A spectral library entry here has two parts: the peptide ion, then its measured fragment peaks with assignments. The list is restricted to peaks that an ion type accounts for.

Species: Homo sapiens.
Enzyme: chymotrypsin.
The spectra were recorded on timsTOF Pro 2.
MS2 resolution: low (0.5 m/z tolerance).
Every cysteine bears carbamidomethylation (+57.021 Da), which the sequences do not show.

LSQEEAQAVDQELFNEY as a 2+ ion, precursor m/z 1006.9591
mz: 311.16; i: 172; id: y2 or b3-H2O
mz: 458.26; i: 129; id: b4
mz: 559.29; i: 128; id: a5
mz: 572.26; i: 631; id: y4
mz: 658.32; i: 412; id: b6
mz: 659.17; i: 176; id: b6 isotope
mz: 768.36; i: 131; id: b7-H2O
mz: 786.37; i: 561; id: b7
mz: 814.37; i: 152; id: y6
mz: 840.38; i: 217; id: b8-NH3
mz: 857.40; i: 344; id: b8
mz: 858.42; i: 155; id: b8 isotope
mz: 924.38; i: 162; id: y7-H2O
mz: 956.46; i: 1000; id: b9
mz: 957.47; i: 381; id: b9 isotope
mz: 1227.53; i: 138; id: y10
Conf.: near certain, 99%